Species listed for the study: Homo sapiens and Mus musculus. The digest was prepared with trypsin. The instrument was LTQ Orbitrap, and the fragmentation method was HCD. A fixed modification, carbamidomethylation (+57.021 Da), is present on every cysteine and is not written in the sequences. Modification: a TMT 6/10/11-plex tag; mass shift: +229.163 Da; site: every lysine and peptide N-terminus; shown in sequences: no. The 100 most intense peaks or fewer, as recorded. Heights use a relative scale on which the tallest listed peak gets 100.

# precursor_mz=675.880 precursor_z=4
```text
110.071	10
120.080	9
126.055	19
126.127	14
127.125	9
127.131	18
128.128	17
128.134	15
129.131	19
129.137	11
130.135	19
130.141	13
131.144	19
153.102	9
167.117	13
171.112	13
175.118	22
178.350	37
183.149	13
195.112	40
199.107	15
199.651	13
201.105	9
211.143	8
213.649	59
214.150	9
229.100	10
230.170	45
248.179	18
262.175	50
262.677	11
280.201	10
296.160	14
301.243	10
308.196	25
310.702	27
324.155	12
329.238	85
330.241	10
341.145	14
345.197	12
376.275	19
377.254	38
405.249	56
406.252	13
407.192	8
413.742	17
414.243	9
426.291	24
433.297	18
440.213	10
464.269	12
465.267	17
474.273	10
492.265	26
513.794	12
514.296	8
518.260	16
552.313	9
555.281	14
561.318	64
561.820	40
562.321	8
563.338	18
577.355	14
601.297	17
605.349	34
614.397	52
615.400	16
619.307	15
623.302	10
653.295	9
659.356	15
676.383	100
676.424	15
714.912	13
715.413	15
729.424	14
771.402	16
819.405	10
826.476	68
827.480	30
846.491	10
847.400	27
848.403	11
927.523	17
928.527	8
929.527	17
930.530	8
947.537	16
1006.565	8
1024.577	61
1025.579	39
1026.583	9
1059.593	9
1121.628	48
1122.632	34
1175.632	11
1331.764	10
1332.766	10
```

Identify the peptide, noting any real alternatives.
{"VPPPPETPMPPPLPPTPDQVIVR": "99%"}

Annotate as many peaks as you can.
175.12 -> y1 | 614.40 -> y5 | 729.42 -> y6 | 826.48 -> y7 | 413.74 -> y7²⁺ | 927.52 -> y8 | 464.27 -> y8²⁺ | 1024.58 -> y9 | 1121.63 -> y10 | 561.32 -> y10²⁺ | 1331.76 -> y12 | 714.91 -> y13²⁺ | 329.24 -> b1 | 426.29 -> b2 | 846.49 -> b6 | 947.54 -> b7 | 1175.63 -> b9 | 1006.57 -> y9-H2O | 552.31 -> y10-H2O²⁺ | 929.53 -> b7-H2O | 301.24 -> a1 | 296.16 -> internal PPT | 308.20 -> internal PPL | 324.16 -> internal PPE | 341.15 -> internal PDQ | 405.25 -> internal PPPL | 440.21 -> internal PDQV | 518.26 -> internal PPPPE | 619.31 -> internal PPPPET | 653.30 -> internal PPETPM | 230.17 -> cleaved tag | 126.13 -> reporter ion | 127.13 -> reporter ion | 127.13 -> reporter ion | 128.13 -> reporter ion | 128.13 -> reporter ion | 129.13 -> reporter ion | 129.14 -> reporter ion | 130.14 -> reporter ion | 130.14 -> reporter ion | 131.14 -> reporter ion | 330.24 -> b1 M+1 | 406.25 -> internal PPPL M+1 | 414.24 -> y7²⁺ M+1 | 561.82 -> y10²⁺ M+1 | 562.32 -> y10²⁺ M+2 | 615.40 -> y5 M+1 | 715.41 -> y13²⁺ M+1 | 827.48 -> y7 M+1 | 928.53 -> y8 M+1 | 930.53 -> b7-H2O M+1 | 1025.58 -> y9 M+1 | 1026.58 -> y9 M+2 | 1122.63 -> y10 M+1 | 1332.77 -> y12 M+1

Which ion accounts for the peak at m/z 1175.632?
m/z 1175.632: b9, the first 9 residues (VPPPPETPM), charge 1+.

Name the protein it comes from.
Splicing factor 3A subunit 1 (SF3A1, Q15459, Homo sapiens), residues 368 to 390; it is shared, with other genes numbering 1.